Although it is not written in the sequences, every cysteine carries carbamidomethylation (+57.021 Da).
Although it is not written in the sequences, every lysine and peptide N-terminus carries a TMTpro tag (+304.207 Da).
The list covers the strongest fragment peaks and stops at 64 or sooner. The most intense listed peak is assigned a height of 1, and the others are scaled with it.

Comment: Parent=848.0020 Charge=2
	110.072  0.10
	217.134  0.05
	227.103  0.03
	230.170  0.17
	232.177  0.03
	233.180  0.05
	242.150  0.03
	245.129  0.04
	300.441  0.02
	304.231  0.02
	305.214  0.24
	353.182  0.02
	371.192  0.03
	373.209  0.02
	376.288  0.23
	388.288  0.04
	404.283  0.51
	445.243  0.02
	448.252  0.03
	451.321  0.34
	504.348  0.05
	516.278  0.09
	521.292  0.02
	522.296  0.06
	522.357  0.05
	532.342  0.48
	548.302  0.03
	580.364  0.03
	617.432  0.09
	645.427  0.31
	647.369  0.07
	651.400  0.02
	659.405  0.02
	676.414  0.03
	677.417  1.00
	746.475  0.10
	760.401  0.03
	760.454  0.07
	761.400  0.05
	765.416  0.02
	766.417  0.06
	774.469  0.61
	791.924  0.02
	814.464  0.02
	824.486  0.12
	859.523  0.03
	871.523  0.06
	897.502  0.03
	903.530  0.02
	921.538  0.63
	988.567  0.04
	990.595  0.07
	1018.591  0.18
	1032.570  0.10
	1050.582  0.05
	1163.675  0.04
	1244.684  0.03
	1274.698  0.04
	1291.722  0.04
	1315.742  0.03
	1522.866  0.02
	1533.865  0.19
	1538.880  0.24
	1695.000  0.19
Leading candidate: VQLEPFPEK
ID confidence: firm
Not ruled out: none close
Modifications: only the fixed ones; Cleavages seen: 8 of 8; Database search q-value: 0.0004; Protein: Deoxyguanosine kinase, mitochondrial (DGUOK, Q16854); Residues whose order the peaks leave open: none
Peak assignments: internal-PF-CO 217.134; internal-EP 227.103; internal-QL 242.150; internal-PF 245.129; intact tag 305.214; internal-QLE-H2O 353.182; internal-QLE 371.192; a1 376.288; b1 404.283; y1 451.321; a2 504.348; b2 532.342; y2 580.364; a3 617.432; b3 645.427; y3-H2O 659.405; y3 677.417; a4 746.475; b4 774.469; y4 824.486; b5 871.523; y5-H2O 903.530; y5 921.538; a6 990.595; b6 1018.591; y6-H2O 1032.570; y6 1050.582; y7 1163.675; b8 1244.684; y8-NH3 1274.698; y8 1291.722; precursor 1695.000

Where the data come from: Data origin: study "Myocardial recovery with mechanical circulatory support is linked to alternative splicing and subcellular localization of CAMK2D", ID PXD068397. Source species: Homo sapiens. Digestion was done with trypsin. Data were collected on Q Exactive HF-X. These are deconvoluted peaks, so an ion of higher charge, the precursor included, can appear at its 1+ m/z.